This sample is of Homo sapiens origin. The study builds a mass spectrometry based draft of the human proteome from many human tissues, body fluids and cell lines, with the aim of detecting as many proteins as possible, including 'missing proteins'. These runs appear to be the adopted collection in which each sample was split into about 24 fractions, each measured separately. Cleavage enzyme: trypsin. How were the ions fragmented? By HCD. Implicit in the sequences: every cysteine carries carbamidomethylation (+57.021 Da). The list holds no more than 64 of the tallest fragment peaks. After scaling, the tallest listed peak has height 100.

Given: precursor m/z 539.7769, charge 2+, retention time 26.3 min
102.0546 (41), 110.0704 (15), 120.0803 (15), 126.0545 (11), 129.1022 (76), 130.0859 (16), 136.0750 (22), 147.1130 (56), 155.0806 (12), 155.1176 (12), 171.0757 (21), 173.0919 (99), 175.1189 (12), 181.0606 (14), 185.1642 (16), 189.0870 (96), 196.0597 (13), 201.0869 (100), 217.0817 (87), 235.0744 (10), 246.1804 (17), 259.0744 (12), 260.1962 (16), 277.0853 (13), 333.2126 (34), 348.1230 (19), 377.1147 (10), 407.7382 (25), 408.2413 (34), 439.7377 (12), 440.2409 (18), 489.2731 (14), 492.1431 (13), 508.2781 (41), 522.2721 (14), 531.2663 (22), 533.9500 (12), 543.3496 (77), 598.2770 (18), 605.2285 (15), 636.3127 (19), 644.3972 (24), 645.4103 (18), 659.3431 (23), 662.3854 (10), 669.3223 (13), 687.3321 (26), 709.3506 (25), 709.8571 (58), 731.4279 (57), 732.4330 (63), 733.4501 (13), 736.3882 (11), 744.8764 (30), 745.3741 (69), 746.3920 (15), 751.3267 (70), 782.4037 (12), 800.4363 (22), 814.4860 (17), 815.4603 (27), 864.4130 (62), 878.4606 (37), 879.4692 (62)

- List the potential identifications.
  AEM(+15.99)STPLSVK (confidence 99%)

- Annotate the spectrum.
  imm. E: 102.05
y1-18: 129.10
y1-17: 130.09
y1: 147.11
a2: 173.09
b2: 201.09
y2: 246.18
y3: 333.21
b3: 348.12
y8-64(2+): 407.74
y8(2+): 439.74
precursor-17(2+): 531.27
y5: 543.35
y6: 644.40
y7: 731.43
y8: 878.46

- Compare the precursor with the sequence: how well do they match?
  The m/z calculates to 539.7761, so the error is +1.5 ppm.